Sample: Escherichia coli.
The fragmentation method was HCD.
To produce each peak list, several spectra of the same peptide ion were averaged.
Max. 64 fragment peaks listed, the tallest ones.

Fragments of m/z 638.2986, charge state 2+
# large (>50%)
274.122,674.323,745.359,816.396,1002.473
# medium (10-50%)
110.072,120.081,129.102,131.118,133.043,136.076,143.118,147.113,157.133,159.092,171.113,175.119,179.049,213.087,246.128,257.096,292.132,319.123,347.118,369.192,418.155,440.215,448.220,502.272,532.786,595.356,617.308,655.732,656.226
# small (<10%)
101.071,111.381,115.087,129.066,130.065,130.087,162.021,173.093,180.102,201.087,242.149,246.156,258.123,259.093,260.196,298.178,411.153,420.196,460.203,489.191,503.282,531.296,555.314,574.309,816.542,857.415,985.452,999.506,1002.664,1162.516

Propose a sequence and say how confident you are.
{"LC(cam)WAAGDQQAR": 0.99}

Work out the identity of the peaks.
101.071: immonium Q, 129.066: internal-AG, 133.043: immonium C(cam), 159.092: immonium W, 175.119: y1, 246.128: a2, 246.156: y2, 258.123: internal-WA, 274.122: b2, 319.123: internal-C(cam)W-CO, 347.118: internal-C(cam)W, 418.155: internal-C(cam)WA, 460.203: b3, 489.191: internal-C(cam)WAA, 502.272: y4, 503.282: y4 13C, 617.308: y5, 674.323: y6, 745.359: y7, 816.396: y8, 985.452: y9-NH3, 1002.473: y9, 1162.516: y10

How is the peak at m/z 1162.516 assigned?
Peak at m/z 1162.516, assigned y10: the last 10 residues (CWAAGDQQAR), charge 1+.

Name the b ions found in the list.
b2 and b3.

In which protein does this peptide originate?
Pyruvate dehydrogenase E1 component (aceE, P0AFG8), residues 611 to 621.